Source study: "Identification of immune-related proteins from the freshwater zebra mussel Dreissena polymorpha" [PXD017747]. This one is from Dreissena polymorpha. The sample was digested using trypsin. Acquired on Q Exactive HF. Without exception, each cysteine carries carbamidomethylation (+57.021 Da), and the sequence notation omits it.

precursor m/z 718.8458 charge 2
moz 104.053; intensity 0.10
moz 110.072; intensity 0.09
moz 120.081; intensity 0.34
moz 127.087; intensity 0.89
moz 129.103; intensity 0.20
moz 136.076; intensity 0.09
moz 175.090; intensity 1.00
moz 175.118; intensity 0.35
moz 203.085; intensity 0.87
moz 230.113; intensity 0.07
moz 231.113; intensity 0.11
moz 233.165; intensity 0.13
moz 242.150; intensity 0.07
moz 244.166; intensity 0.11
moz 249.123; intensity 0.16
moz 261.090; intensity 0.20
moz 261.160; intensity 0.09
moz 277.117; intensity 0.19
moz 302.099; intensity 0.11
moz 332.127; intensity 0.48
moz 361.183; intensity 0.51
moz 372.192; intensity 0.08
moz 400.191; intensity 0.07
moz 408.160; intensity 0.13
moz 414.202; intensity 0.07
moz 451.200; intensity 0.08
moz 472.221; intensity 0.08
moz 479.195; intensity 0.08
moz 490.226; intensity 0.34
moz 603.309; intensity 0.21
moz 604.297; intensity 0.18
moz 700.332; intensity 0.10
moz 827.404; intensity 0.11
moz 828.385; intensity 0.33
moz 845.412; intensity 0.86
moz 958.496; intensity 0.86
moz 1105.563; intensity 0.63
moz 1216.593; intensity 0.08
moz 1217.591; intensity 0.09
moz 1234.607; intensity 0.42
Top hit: AMEFLQNIEGER [very strong]
Modifications: none | Calculated mass: 1435.6766 Da | Precursor mass error: +0.3 ppm | Intensity explained: 81% | Backbone bonds with an ion: 8 of 11 | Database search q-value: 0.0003 | Measured neutral mass: 1435.677 Da | Order not shown by the fragments: A1-M2, Q6-N7, G10-E11
Peak annotations: 175.090 is a2; 203.085 is b2; 845.412 is y7; 958.496 is y8; 1105.563 is y9; 361.183 is y3; 332.127 is b3; 1234.607 is y10; 175.118 is y1; 120.081 is Imm-F; 490.226 is y4; 828.385 is y7-NH3; 603.309 is y5; 261.090 is internal ME; 277.117 is internal EF; 249.123 is internal EF-CO; 408.160 is internal MEF; 233.165 is internal FL-CO; 827.404 is y7-H2O; 700.332 is y6-NH3; 104.053 is Imm-M; 1217.591 is y10-H2O isotope; 261.160 is internal FL; 479.195 is b4; 451.200 is a4; 1216.593 is y10-H2O; 242.150 is internal LQ; 414.202 is y7-H2O²⁺